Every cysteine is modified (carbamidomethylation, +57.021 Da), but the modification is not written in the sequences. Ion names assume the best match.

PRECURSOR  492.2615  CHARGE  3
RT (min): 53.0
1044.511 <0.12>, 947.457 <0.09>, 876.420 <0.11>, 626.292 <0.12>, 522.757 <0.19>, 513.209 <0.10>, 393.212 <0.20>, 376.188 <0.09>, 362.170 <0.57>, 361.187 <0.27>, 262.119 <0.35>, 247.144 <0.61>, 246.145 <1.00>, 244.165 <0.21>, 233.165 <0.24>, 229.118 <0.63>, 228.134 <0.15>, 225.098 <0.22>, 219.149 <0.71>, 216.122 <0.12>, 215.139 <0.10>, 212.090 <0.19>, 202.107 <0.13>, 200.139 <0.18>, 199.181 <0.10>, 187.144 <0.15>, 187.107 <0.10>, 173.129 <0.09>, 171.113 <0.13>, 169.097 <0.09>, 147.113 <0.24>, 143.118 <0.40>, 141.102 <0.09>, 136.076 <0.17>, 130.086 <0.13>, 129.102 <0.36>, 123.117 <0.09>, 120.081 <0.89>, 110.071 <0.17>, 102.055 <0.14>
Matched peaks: y1 147.11 | y7 876.42 | y8 947.46 | y9 1044.51 | y9++ 522.76 | b2 171.11 | y1-H2O 129.10 | y1-NH3 130.09 | a2 143.12 | immonium E 102.06 | immonium F 120.08
Potential peptides: {"AVFIPAGWDNEKK": "probable, 90%"}
PTMs: none; Formula: C69H103N17O19; Theoretical neutral mass: 1473.7616 Da; Backbone bonds with an ion: 5 of 12; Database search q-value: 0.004; Source protein: Cytoplasmic dynein 1 light intermediate chain 2 (DYNC1LI2, O43237); Location: 307-319; Protein's organism: Homo sapiens; Precursor neutral mass: 1473.763 Da; Residues whose order the peaks leave open: A1-V2, F3-I4, G7-K12

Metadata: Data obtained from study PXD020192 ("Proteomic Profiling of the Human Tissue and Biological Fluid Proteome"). Source organism: Homo sapiens. Sample details: material: medulla oblongata; clinical group: normal. For digestion, trypsin was used. Acquisition: HCD on Q Exactive HF.